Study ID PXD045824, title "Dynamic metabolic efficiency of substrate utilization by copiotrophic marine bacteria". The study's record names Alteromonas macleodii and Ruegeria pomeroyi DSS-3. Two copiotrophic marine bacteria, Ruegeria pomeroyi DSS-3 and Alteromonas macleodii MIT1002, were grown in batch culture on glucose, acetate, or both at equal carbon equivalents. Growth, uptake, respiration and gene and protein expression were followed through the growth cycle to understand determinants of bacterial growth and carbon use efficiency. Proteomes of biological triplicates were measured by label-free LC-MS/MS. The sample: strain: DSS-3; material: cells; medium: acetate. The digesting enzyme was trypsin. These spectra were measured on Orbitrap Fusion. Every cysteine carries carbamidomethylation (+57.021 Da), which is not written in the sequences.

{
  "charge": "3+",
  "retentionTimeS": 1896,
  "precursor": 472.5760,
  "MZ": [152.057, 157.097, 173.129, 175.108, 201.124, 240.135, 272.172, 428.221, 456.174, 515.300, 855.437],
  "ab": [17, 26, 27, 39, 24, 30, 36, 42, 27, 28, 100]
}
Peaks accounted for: {"y2": 272.172, "y4": 515.300, "y7": 855.437, "y7²⁺": 428.221, "a2": 175.108, "internal TV-CO": 173.129, "internal TV": 201.124, "internal PDQD": 456.174}
Putative IDs:
  TTGTVTPDQDKPR (highly likely)
PTMs: none; Monoisotopic mass: 1414.7052 Da; Backbone bonds with an ion: 3 of 12; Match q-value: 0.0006; Protein's organism: Ruegeria pomeroyi; Order not shown by the fragments: T1-T6, P7-Q9, D10-K11, P12-R13